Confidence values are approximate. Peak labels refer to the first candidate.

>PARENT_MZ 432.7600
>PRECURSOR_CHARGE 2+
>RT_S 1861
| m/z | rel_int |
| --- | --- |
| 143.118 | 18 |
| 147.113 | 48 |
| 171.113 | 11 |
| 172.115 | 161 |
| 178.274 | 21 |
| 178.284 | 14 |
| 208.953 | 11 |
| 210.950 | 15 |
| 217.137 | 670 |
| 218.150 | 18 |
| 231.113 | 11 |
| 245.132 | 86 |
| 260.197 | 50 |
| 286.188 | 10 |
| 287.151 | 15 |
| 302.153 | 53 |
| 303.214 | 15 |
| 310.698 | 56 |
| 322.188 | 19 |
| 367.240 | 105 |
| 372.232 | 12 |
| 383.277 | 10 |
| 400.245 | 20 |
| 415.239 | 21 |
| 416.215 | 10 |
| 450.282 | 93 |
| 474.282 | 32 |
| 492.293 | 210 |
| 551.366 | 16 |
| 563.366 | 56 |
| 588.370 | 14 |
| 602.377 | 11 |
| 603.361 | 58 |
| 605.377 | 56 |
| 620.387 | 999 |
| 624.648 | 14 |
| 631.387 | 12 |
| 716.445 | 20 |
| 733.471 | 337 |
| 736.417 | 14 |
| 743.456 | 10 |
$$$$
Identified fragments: y1 147.11; y2 303.21; y3 450.28; y4 563.37; y5 620.39; y5++ 310.70; y6 733.47; y6++ 367.24; b2 245.13; b3 302.15; b4 415.24; y2-NH3 286.19; y5-NH3 603.36; y6-NH3 716.45; a2 217.14; int(LG-CO) 143.12; int(LG) 171.11; int(GLFR) 474.28
Suggested sequence: MLGLFRK [99%]
Modified residues: none; Calculated mass: 863.5051 Da; Explained intensity: 78%; Cleavages seen: 6 of 6; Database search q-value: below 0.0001; From protein: Small ribosomal subunit protein mS39 (PTCD3, Q96EY7); Protein's organism: Homo sapiens

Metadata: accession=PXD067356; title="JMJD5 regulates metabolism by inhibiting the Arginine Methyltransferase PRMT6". Organisms in this study: Homo sapiens and Mus musculus. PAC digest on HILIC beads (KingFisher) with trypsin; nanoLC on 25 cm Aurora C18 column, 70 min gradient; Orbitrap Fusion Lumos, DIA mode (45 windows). Recorded for this sample: genotype: JMJD5 catalytically dead mutant. Protease used: trypsin. Precursors were fragmented using HCD; instrument: Orbitrap Fusion Lumos.